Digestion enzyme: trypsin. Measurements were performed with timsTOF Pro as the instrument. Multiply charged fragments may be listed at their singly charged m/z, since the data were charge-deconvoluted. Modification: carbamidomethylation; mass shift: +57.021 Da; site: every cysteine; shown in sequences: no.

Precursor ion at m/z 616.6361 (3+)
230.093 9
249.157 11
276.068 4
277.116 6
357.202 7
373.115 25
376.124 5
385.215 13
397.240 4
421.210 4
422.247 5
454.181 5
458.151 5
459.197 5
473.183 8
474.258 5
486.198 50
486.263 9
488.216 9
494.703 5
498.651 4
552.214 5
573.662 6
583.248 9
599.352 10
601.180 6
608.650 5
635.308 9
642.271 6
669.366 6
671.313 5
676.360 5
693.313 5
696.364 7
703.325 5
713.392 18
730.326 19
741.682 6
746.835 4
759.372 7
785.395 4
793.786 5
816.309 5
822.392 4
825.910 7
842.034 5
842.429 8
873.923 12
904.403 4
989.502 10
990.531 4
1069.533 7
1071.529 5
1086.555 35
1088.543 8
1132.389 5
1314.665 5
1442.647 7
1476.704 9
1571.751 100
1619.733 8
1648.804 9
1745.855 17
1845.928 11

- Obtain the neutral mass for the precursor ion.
  Using (m/z − 1.00728) × 3, the mass is 1846.886 Da.

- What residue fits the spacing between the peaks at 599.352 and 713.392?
  Gap 114.040: asparagine (N), residue mass 114.043.

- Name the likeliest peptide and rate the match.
  YIPCDIPFENLTTHK
How sure: secure, 99%

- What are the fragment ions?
  249.157 = a2, 357.202 = y6^2, 373.115 = int. PCD, 385.215 = y3, 486.198 = int. IPCD, 486.263 = y4, 488.216 = int. PFEN, 583.248 = int. PCDIP, 599.352 = y5, 696.364 = y6-NH3, 713.392 = y6, 730.326 = int. PCDIPF, 842.429 = y7, 989.502 = y8, 1069.533 = y9-NH3, 1086.555 = y9, 1314.665 = y11, 1571.751 = y13

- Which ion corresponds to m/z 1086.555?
  At m/z 1086.555 the ion is y9, which denotes the last 9 residues (PFENLTTHK), charge 1+.

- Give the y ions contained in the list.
  y3, y4, y5, y6, y7, y8, y9, y11 and y13.